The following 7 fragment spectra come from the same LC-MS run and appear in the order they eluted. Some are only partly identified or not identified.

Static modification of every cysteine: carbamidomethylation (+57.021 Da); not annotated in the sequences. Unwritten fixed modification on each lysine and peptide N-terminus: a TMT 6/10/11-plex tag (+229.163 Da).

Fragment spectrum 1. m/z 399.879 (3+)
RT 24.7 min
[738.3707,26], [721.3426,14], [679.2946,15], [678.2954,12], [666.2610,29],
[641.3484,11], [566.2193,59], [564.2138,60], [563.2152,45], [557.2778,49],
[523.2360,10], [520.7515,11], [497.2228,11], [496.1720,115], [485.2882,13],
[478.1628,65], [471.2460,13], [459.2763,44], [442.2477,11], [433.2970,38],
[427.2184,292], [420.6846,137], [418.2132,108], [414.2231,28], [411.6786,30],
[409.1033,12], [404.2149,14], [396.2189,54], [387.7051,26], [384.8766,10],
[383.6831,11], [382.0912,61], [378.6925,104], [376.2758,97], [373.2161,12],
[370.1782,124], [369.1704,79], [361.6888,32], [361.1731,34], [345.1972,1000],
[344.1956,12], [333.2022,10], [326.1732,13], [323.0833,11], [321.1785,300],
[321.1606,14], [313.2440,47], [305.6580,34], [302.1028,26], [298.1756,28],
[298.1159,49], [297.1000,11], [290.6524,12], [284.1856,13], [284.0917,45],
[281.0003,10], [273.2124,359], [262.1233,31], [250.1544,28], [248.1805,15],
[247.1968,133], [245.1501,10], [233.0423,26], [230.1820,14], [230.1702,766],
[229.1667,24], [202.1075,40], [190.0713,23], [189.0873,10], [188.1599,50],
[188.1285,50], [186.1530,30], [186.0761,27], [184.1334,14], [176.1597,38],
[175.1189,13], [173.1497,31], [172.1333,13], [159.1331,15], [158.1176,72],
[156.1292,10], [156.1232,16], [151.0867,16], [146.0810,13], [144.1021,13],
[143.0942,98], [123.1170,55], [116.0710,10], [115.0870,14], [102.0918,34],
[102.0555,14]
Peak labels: nothing assigned
Putative peptide: unidentified
Observed mass: 1196.615 Da

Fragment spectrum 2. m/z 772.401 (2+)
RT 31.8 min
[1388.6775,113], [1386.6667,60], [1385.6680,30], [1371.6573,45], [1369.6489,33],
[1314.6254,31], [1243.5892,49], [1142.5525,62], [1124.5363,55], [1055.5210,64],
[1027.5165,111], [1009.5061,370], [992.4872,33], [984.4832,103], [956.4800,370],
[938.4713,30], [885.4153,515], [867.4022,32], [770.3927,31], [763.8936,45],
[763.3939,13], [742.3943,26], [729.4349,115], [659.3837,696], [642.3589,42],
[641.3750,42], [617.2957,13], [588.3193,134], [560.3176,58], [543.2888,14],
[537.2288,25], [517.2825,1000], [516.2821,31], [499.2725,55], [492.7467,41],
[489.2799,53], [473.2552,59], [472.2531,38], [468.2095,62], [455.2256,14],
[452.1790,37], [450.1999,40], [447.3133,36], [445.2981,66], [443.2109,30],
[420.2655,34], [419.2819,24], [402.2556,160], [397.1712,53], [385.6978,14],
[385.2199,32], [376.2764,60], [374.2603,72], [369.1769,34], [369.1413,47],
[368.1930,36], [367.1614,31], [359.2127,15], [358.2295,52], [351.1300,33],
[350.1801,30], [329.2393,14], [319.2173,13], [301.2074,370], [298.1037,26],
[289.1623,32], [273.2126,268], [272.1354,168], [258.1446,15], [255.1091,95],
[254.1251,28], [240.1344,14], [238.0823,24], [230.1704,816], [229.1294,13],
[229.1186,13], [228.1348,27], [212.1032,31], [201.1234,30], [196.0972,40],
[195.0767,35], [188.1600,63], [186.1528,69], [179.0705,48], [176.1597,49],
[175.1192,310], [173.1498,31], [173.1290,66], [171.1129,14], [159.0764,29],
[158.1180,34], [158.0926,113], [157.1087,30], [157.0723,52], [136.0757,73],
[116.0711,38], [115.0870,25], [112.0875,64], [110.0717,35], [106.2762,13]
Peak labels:
* 112.09 = imm(R-NH3)
* 157.11 = y1-H2O
* 158.09 = y1-NH3
* 159.08 = int. AS
* 171.11 = int. VA
* 173.13 = int. SL-CO
* 175.12 = y1
* 201.12 = int. SL
* 228.13 = int. LN
* 230.17 = cleaved tag
* 240.13 = int. VAS-H2O
* 258.14 = int. VAS
* 272.14 = y2-NH3
* 273.21 = a1
* 289.16 = y2
* 298.10 = int. DAE(-18.01)
* 301.21 = b1
* 369.14 = int. DAE(-18.01)A
* 374.26 = a2
* 385.22 = y3-NH3
* 397.17 = int. E(-18.01)ADV
* 402.26 = b2
* 472.25 = y4-NH3
* 489.28 = y4
* 499.27 = b3-H2O
* 517.28 = b3
* 543.29 = y5-NH3
* 560.32 = y5
* 588.32 = b4
* 641.38 = y6-H2O
* 642.36 = y6-NH3
* 659.38 = y6
* 742.39 = a6
* 763.39 = precursor-H2O(2+)
* 763.89 = precursor-NH3(2+)
* 770.39 = b6
* 867.40 = b7-H2O
* 885.42 = b7
* 938.47 = y9-H2O
* 956.48 = y9
* 984.48 = b8
* 1009.51 = y10-H2O
* 1027.52 = y10
* 1055.52 = b9
* 1124.54 = b10-H2O
* 1142.55 = b10
* 1243.59 = y12
Putative peptide: ATDAE(-18.01)ADVASLNR
Confidence: 80%
Competing matches: ATDAEAD(-18.01)VASLNR (10%)
Observed mass: 1542.787 Da

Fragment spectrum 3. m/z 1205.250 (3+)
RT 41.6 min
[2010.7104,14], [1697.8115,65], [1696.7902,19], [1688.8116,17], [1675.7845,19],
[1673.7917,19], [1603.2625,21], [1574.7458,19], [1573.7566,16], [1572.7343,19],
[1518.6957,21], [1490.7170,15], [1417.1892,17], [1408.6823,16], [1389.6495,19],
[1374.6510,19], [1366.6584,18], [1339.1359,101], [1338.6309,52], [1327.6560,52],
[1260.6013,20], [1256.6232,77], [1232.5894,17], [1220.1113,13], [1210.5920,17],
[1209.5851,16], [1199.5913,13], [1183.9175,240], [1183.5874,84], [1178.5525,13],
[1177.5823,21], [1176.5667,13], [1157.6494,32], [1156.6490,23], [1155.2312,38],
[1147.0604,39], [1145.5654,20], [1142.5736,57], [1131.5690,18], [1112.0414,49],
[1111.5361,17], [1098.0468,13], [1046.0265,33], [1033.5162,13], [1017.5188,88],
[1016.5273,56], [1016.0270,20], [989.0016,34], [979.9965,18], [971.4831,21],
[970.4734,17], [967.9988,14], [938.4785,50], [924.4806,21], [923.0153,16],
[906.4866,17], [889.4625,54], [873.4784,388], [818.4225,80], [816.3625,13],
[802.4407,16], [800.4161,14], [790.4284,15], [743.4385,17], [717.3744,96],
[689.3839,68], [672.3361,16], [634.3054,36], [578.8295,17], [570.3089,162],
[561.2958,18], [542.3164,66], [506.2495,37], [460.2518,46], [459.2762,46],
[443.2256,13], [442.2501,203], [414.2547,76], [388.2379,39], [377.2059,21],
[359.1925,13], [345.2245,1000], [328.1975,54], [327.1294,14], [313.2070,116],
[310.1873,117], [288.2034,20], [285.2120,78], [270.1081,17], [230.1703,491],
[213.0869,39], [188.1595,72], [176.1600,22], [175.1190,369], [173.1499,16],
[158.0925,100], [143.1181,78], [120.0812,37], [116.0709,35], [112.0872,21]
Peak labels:
* 112.09 = imm(R-NH3)
* 120.08 = imm(F)
* 158.09 = y1-NH3
* 175.12 = y1
* 213.09 = int. PD
* 230.17 = cleaved tag
* 270.11 = int. GPD
* 288.20 = y2
* 327.13 = int. GGPD
* 328.20 = y3-NH3
* 345.22 = y3
* 377.21 = b1
* 442.25 = b2-CH4SO
* 443.23 = y4-NH3
* 460.25 = y4
* 506.25 = b2
* 561.30 = y5
* 570.31 = b3-CH4SO
* 634.31 = b3
* 672.34 = y6-NH3
* 717.37 = b4-CH4SO
* 802.44 = y7
* 818.42 = b5-CH4SO
* 873.48 = y8
* 889.46 = b6-CH4SO
* 970.47 = b12(2+)
* 971.48 = y9-NH3
* 1016.03 = y19(2+)
* 1016.53 = y19(2+)+i
* 1017.52 = b7-CH4SO
* 1131.57 = b8-CH4SO
* 1142.57 = y11
* 1183.59 = precursor-CH4SO(3+)
* 1183.92 = precursor-CH4SO(3+)+i
* 1199.59 = y12
* 1209.59 = y22(2+)
* 1256.62 = y13
* 1260.60 = b9-CH4SO
* 1327.66 = y14
* 1389.65 = b10-CH4SO
* 1518.70 = b11-CH4SO
* 1572.73 = y17
* 1673.79 = y18
Putative peptide: M(+15.99)EQFTAQNEEEKTGGMAGGGPDALQTDGLR selected as M+1
Confidence: 90%
Competing matches: M(+15.99)EQFTAQN(+0.98)EEEKTGGMAGGGPDALQTDGLR (5%)
From protein: Synaptopodin-2 (Synpo2, Q91YE8); Observed mass: 3612.728 Da (M+1 peak); Residues whose order the peaks leave open: F4-N8, G14-M16, G20-D22, L24-Q25

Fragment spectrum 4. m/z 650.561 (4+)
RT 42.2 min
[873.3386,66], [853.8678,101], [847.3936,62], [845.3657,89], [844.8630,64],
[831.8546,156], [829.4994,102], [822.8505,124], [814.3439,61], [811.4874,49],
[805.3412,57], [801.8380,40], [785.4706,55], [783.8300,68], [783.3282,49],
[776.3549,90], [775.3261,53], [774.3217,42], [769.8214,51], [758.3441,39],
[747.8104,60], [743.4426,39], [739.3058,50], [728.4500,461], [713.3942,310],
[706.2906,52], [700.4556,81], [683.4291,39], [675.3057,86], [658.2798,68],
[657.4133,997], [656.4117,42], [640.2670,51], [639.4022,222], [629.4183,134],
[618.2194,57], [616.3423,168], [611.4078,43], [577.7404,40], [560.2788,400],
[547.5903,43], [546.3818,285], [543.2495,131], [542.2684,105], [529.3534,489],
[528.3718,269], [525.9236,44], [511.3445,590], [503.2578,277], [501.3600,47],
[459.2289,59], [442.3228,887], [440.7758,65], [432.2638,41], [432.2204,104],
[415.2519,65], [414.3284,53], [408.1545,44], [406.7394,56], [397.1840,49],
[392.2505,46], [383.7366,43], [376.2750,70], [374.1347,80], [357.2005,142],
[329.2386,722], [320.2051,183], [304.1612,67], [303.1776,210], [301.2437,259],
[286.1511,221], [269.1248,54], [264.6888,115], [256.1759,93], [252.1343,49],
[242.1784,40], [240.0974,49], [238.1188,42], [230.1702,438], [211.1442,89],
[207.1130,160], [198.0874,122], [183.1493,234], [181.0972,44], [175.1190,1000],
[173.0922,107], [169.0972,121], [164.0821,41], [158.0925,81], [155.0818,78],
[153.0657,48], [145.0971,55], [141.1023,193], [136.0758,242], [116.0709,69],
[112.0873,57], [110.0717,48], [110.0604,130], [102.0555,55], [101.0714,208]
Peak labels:
* 101.07 = imm(Q)
* 102.06 = imm(E)
* 112.09 = imm(R-NH3)
* 141.10 = int. PA-CO
* 145.10 = int. AT-CO
* 155.08 = int. AT-H2O
* 158.09 = y1-NH3
* 169.10 = int. PA
* 173.09 = int. AT
* 175.12 = y1
* 230.17 = cleaved tag
* 286.15 = y2-H2O
* 301.24 = a1
* 304.16 = y2
* 329.24 = b1
* 414.33 = a2
* 432.22 = y3
* 442.32 = b2
* 501.36 = a3
* 511.34 = b3-H2O
* 529.35 = b3
* 542.27 = y4-H2O
* 543.25 = y4-NH3
* 560.28 = y4
* 629.42 = a4
* 639.40 = b4-H2O
* 657.41 = b4
* 658.28 = y5-NH3
* 675.31 = y5
* 700.46 = a5
* 728.45 = b5
* 758.34 = y6-H2O
* 776.35 = y6
* 811.49 = b6-H2O
* 829.50 = b6
* 847.39 = y7
Putative peptide: VLSQATPAM(+15.99)AGEAELATDQQER plus a calcium ion in place of two protons (+37.947 Da), site not determined
Confidence: 80%
Competing matches: VLSQATP(+15.99)AMAGEAELATDQQER with a calcium ion in place of two protons (+37.947 Da) (unlocalised) (10%)
From protein: Hsp70-binding protein 1 (Hspbp1, Q99P31); Observed mass: 2598.215 Da

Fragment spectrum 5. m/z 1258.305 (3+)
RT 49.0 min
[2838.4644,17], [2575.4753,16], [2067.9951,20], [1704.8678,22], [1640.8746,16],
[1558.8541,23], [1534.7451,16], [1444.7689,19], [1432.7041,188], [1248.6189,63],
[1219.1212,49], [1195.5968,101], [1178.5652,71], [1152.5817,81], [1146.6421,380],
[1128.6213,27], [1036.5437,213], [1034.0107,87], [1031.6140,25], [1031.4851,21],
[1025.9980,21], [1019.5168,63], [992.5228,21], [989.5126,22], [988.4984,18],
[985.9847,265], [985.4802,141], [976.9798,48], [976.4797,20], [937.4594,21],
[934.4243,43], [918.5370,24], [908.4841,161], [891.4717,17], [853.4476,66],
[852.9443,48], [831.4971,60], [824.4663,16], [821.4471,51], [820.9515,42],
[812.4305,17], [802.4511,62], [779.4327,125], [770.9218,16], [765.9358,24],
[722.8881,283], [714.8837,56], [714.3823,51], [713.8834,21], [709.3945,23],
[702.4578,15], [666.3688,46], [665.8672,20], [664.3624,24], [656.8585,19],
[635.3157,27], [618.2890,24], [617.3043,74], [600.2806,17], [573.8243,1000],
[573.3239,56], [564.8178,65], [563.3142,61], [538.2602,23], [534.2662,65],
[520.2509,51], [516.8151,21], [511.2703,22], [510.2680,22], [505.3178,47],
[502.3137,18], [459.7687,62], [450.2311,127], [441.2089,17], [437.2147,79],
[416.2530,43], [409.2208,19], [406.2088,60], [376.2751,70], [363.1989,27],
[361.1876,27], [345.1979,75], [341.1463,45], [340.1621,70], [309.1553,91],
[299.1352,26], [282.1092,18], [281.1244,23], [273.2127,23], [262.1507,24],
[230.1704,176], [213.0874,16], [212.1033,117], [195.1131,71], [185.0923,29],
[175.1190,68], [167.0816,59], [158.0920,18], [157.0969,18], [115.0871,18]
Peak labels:
* 157.10 = int. PS-CO
* 158.09 = y1-NH3
* 167.08 = int. PS-H2O
* 175.12 = y1
* 185.09 = int. PS
* 195.11 = int. PP
* 212.10 = int. PN
* 213.09 = int. DP
* 230.17 = cleaved tag
* 262.15 = y2
* 281.12 = int. PSN-H2O
* 299.14 = int. PSN
* 309.16 = int. PPN
* 340.16 = int. PNQ
* 341.15 = int. PDQ
* 345.20 = b1
* 363.20 = y3
* 406.21 = int. PPPN
* 416.25 = b3(2+)
* 437.21 = int. PPNQ
* 441.21 = int. PNQT
* 450.23 = y4
* 459.77 = b4(2+)
* 534.27 = int. PPPNQ
* 538.26 = int. PPNQT
* 563.31 = y5
* 564.82 = b6-H2O(2+)
* 573.82 = b6(2+)
* 635.32 = int. PPPNQT
* 656.86 = b8-H2O(2+)
* 664.36 = y6
* 665.87 = b8(2+)
* 666.37 = b8(2+)+i
* 702.46 = b2
* 713.88 = b9-H2O(2+)
* 714.38 = b9-H2O(2+)+i
* 714.88 = b9-H2O(2+)+2i
* 722.89 = b9(2+)
* 770.92 = b10-NH3(2+)
* 779.43 = b10(2+)
* 831.50 = b3
* 852.94 = b11(2+)
* 853.45 = b11(2+)+i
* 908.48 = y8
* 918.54 = b4
* 976.48 = y18-H2O(2+)
* 976.98 = y18-NH3(2+)
* 985.48 = y18(2+)
* 985.98 = y18(2+)+i
* 989.51 = b14-H2O(2+)
* 1019.52 = y9-NH3
* 1031.61 = b5
* 1034.01 = y19(2+)
* 1036.54 = y9
* 1128.62 = b6-H2O
* 1146.64 = b6
* 1248.62 = y11
* 1432.70 = y13
* 1444.77 = b9
Putative peptide: DKESLDPSNLM(+15.99)PPPNQTPSPDQPFTLSTSR selected as M+2
Confidence: 80%
Competing matches: DKESLDPSNLM(+15.99)PPPN(+0.98)QTPSPDQPFTLSTSR selected as M+1 (15%)
From protein: Holocytochrome c-type synthase (Hccs, P53702); Observed mass: 3771.893 Da (M+2 peak)

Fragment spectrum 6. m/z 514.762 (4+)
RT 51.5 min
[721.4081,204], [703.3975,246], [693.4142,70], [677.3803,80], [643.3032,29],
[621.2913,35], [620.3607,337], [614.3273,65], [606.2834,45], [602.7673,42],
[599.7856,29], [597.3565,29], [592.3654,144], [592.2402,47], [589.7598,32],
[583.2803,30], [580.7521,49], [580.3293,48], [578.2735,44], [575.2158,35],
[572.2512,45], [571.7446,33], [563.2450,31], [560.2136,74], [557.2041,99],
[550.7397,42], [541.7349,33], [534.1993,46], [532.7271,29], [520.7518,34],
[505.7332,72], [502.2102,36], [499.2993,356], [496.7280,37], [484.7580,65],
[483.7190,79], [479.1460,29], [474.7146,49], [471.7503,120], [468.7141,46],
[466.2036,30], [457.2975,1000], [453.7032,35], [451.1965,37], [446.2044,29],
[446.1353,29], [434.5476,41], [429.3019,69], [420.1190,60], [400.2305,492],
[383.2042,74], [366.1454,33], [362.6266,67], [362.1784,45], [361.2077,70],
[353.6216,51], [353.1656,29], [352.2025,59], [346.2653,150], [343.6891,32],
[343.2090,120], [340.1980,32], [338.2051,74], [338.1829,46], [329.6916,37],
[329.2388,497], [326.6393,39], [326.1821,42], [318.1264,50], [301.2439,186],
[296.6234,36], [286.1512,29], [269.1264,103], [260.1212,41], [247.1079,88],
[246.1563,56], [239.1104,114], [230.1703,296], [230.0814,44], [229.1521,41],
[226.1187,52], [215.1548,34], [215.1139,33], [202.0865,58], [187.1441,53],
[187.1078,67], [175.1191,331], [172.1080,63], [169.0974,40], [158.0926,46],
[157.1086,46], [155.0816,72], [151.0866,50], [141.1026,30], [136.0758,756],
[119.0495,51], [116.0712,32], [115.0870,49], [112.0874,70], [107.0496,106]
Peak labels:
* 112.09 = imm(R-NH3)
* 136.08 = imm(Y)
* 141.10 = int. PA-CO
* 155.08 = int. GP
* 157.11 = y1-H2O
* 158.09 = y1-NH3
* 169.10 = int. PA
* 172.11 = y3(2+)
* 175.12 = y1
* 226.12 = int. GPA
* 230.17 = cleaved tag
* 246.16 = y2
* 301.24 = a1
* 318.13 = y6-NH3(2+)
* 326.18 = y3-NH3
* 326.64 = y6(2+)
* 329.24 = b1
* 343.21 = y3
* 383.20 = y4-NH3
* 400.23 = y4
* 429.30 = a2
* 457.30 = b2
* 496.73 = y10-H2O(2+)
* 499.30 = y5
* 505.73 = y10(2+)
* 563.25 = y11(2+)
* 592.37 = a3
* 602.77 = y12-H2O(2+)
* 620.36 = b3
* 693.41 = a4
* 703.40 = b4-H2O
* 721.41 = b4
Putative peptide: VQYTLPDGSTLDVGPAR with a calcium ion in place of two protons (+37.947 Da); the site is not settled
Confidence: 90%
From protein: Beta-centractin (Actr1b, Q8R5C5); Observed mass: 2055.019 Da

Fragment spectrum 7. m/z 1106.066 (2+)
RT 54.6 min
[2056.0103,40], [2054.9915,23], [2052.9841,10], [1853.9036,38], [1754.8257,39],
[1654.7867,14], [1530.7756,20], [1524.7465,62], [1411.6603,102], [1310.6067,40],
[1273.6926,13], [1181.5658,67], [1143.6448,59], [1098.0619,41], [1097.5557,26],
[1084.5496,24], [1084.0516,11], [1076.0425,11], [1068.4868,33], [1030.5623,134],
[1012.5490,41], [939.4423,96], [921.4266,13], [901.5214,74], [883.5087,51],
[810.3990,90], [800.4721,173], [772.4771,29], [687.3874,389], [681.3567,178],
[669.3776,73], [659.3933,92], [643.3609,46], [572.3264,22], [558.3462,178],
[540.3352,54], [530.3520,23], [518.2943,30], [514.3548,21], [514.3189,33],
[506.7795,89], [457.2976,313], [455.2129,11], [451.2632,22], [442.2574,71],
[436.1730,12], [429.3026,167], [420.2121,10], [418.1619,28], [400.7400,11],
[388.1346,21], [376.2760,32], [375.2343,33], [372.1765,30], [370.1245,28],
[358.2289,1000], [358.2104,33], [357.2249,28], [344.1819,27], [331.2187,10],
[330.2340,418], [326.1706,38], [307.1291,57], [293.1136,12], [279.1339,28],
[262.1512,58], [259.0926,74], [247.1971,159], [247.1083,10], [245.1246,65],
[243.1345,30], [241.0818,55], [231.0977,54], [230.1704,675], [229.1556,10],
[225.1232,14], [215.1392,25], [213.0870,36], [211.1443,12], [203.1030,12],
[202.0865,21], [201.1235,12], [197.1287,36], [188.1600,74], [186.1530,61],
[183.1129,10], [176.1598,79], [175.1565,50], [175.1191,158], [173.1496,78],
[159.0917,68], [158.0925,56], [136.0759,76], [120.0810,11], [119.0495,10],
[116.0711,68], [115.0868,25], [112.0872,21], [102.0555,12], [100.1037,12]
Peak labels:
* 102.06 = imm(E)
* 112.09 = imm(R-NH3)
* 136.08 = imm(Y)
* 158.09 = y1-NH3
* 175.12 = y1
* 183.11 = int. VT-H2O
* 197.13 = int. IT-H2O
* 201.12 = int. VT
* 203.10 = int. TE-CO
* 213.09 = int. TE-H2O
* 215.14 = int. IT
* 225.12 = int. EI-H2O
* 230.17 = cleaved tag
* 231.10 = int. TE
* 241.08 = int. EE-H2O
* 243.13 = int. EI
* 245.12 = y2-NH3
* 259.09 = int. EE
* 262.15 = y2
* 279.13 = int. YE(+14.02)-CO
* 293.11 = int. EY
* 307.13 = int. YE(+14.02)
* 326.17 = int. TEI-H2O
* 330.23 = a1
* 344.18 = int. TEI
* 357.22 = y3-H2O
* 358.21 = y3-NH3
* 358.23 = b1
* 370.12 = int. EEE-H2O
* 372.18 = int. EIE
* 375.23 = y3
* 388.13 = int. EEE
* 418.16 = int. EYE(+14.02)-H2O
* 420.21 = int. YE(+14.02)I
* 429.30 = a2
* 436.17 = int. EYE(+14.02)
* 457.30 = b2
* 518.29 = y4
* 530.35 = a3
* 540.34 = b3-H2O
* 558.35 = b3
* 659.39 = a4
* 669.38 = b4-H2O
* 681.36 = y5
* 687.39 = b4
* 772.48 = a5
* 800.47 = b5
* 810.40 = y6
* 883.51 = b6-H2O
* 901.52 = b6
* 921.43 = y7-H2O
* 939.44 = y7
* 1012.55 = b7-H2O
* 1030.56 = b7
* 1068.49 = y8
* 1097.56 = precursor-NH3(2+)
* 1098.06 = precursor-NH3(2+)+i
* 1143.64 = b8
* 1181.57 = y9
* 1310.61 = y10
* 1411.66 = y11
* 1524.75 = y12
* 1530.78 = b11
* 1754.83 = y14
* 1853.90 = y15
Putative peptide: QVTEITEIEEEYE(+14.02)ISR
Confidence: 90%
From protein: Titin (Ttn, A2ASS6); Observed mass: 2210.117 Da; Residues whose order the peaks leave open: none

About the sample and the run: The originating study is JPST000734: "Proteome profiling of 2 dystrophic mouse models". The analysed material came from Mus musculus. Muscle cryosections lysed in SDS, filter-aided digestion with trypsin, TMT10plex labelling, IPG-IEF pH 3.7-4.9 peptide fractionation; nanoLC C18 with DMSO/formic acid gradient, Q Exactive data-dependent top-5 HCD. Sample details: strain: C57BL/6 background; material: tibialis anterior muscle; health: mixed: healthy and Duchenne muscular dystrophy models; time: 80 weeks of age; multiplexed genotypes: wild type, mdx, mdx52 (3 mice each); fraction: IEF fraction 20. Protein digestion was performed with trypsin. MS2 spectra: HCD, acquired on Q Exactive.